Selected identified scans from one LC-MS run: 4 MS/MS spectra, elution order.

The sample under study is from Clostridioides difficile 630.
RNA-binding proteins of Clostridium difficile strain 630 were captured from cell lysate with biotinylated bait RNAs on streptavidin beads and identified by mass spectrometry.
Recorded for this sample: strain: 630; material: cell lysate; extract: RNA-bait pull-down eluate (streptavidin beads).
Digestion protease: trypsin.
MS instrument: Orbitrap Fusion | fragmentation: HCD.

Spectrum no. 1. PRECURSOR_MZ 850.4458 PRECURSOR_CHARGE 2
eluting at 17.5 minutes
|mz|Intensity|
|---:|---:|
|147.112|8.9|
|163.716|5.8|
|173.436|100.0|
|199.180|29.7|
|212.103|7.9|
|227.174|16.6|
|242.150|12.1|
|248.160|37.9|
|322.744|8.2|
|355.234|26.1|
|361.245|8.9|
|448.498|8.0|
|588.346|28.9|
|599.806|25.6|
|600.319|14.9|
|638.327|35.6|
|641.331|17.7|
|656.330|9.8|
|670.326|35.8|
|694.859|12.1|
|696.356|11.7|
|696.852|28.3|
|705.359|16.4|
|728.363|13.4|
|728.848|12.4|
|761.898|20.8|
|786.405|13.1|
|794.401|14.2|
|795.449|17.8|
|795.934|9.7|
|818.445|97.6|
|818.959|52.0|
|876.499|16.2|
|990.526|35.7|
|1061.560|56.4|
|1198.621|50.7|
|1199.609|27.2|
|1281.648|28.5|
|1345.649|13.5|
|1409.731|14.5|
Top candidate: ILQM(+15.99)HANTREEITK (confident)
Bond coverage: 8 of 13
Source protein: Elongation factor G (fusA, Q18CF4)
Observed mass: 1698.877 Da
Fragment matches:
m/z 147.11: y1 +K
m/z 248.16: y2 +T
m/z 361.25: y3 +I
m/z 990.53: y8
m/z 1061.56: y9 +A
m/z 1198.62: y10 +H
m/z 599.81: y10(2+)
m/z 1345.65: y11 +M(+15.99)
m/z 227.17: b2 +IL
m/z 355.23: b3 +Q
m/z 670.33: b11(2+)
m/z 1281.65: y11-CH4SO
m/z 728.36: y12-H2O(2+)
m/z 728.85: y12-NH3(2+)
m/z 199.18: a2
m/z 818.45: precursor-CH4SO(2+)

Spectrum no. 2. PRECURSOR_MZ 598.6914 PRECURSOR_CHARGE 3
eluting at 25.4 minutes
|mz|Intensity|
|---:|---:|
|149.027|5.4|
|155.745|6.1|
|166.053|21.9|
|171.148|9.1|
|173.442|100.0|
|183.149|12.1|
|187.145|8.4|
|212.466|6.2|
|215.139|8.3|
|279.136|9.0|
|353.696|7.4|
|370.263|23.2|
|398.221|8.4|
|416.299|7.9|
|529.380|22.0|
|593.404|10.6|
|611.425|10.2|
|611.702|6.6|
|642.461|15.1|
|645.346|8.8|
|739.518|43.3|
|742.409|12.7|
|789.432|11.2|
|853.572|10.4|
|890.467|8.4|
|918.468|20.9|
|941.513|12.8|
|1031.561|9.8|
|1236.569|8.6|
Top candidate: EGLKNVTAGANPILLRK (probable)
Bond coverage: 6 of 16
Source protein: Chaperonin GroEL (groEL, Q18CT5)
Observed mass: 1793.052 Da
Fragment matches:
m/z 416.30: y3 +LRK
m/z 529.38: y4 +L
m/z 642.46: y5 +I
m/z 739.52: y6 +P
m/z 370.26: y6(2+)
m/z 853.57: y7 +N
m/z 742.41: b7
m/z 941.51: b10 +AGA
m/z 398.22: b8-H2O(2+)

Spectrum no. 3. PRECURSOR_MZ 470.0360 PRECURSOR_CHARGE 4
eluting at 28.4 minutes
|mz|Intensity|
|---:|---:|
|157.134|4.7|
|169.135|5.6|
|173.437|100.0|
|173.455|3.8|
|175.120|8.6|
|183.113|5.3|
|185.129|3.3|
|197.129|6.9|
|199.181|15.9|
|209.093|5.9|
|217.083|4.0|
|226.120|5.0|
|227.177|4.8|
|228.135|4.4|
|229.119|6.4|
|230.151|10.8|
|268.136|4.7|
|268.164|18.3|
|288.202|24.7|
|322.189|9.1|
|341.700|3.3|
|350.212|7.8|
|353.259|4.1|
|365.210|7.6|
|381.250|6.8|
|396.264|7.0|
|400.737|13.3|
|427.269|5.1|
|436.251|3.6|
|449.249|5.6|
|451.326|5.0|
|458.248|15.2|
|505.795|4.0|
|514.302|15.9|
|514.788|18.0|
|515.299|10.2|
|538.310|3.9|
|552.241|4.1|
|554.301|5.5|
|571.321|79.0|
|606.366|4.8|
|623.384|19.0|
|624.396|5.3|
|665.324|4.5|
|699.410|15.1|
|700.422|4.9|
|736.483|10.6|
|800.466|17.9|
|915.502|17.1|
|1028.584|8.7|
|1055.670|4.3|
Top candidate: LNKPVAILLDTKGPEIR (confident)
Bond coverage: 11 of 16
Source protein: Pyruvate kinase (pyk, Q180P2)
Observed mass: 1876.115 Da
Fragment matches:
m/z 175.12: y1 +R
m/z 288.20: y2 +I
m/z 514.30: y4 +PE
m/z 571.32: y5 +G
m/z 699.41: y6 +K
m/z 350.21: y6(2+)
m/z 800.47: y7 +T
m/z 400.74: y7(2+)
m/z 915.50: y8 +D
m/z 458.25: y8(2+)
m/z 1028.58: y9 +L
m/z 514.79: y9(2+)
m/z 228.14: b2 +LN
m/z 623.38: b6
m/z 736.48: b7 +I
m/z 554.30: y5-NH3
m/z 341.70: y6-NH3(2+)
m/z 449.25: y8-H2O(2+)
m/z 436.25: b4-NH3
m/z 268.16: b5-NH3(2+)
m/z 606.37: b6-NH3
m/z 157.13: AI-CO internal
m/z 169.14: PV-CO internal
m/z 185.13: AI internal
m/z 197.13: PV internal
m/z 199.18: IL-CO internal
m/z 217.08: DT internal
m/z 227.18: IL internal
m/z 229.12: LD internal
m/z 230.15: TK internal
m/z 381.25: PVAI internal
m/z 396.26: KPVA internal

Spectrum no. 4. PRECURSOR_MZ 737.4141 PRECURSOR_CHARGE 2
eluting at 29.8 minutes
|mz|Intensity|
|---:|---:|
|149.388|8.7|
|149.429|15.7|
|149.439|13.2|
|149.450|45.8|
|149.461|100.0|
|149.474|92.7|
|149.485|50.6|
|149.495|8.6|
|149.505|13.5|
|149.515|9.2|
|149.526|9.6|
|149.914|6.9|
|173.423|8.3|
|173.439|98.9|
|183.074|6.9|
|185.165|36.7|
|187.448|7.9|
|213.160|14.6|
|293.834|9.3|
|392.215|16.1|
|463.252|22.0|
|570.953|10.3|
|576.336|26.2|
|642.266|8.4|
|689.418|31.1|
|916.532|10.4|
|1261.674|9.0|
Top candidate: VLDTENIIIATGSK (probable)
Bond coverage: 5 of 13
Source protein: Dihydrolipoyl dehydrogenase (acoL, Q18CC1)
Observed mass: 1472.814 Da
Fragment matches:
m/z 392.22: y4
m/z 463.25: y5 +A
m/z 576.34: y6 +I
m/z 689.42: y7 +I
m/z 1261.67: y12
m/z 213.16: b2 +VL
m/z 185.17: a2